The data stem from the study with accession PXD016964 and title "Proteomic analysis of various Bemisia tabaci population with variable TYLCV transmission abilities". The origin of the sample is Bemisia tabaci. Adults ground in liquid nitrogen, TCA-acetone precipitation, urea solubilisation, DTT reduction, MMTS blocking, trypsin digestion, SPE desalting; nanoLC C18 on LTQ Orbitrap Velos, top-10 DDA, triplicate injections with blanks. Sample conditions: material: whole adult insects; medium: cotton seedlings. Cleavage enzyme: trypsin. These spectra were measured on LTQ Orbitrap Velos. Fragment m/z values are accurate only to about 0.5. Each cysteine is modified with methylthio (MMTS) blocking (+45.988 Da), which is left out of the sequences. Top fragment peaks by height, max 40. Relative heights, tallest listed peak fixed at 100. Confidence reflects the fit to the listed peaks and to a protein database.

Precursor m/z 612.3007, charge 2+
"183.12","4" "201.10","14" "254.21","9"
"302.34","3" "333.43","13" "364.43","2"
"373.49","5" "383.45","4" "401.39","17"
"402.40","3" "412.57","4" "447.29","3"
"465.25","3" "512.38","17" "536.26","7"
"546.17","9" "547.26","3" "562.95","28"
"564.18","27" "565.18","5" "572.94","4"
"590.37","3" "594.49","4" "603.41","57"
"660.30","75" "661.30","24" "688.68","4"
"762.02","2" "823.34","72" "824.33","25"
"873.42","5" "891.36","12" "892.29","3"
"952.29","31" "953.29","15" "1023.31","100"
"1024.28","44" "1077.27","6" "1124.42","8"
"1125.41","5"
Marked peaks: 333.43 is y2; 660.30 is y5; 823.34 is y6; 952.29 is y7; 1023.31 is y8; 512.38 is y8 2+; 1124.42 is y9; 201.10 is b2; 401.39 is b4; 891.36 is b8; 1077.27 is b9; 183.12 is b2-H2O; 254.21 is b3-H2O; 873.42 is b8-H2O; 536.26 is a5; 546.17 is b5-H2O or y4-NH3; 562.95 is y9 2+ or y4; 603.41 is p-H2O 2+; 402.40 is b4 13C; 824.33 is y6 13C; 892.29 is b8 13C; 953.29 is y7 13C; 1024.28 is y8 13C; 1125.41 is y9 13C
Peptide matches:
1) VTAEYPTEWK	almost certain, 99%
Modified residues: none | Calculated mass: 1222.5870 Da | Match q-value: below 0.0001 | Order not shown by the fragments: P6-E8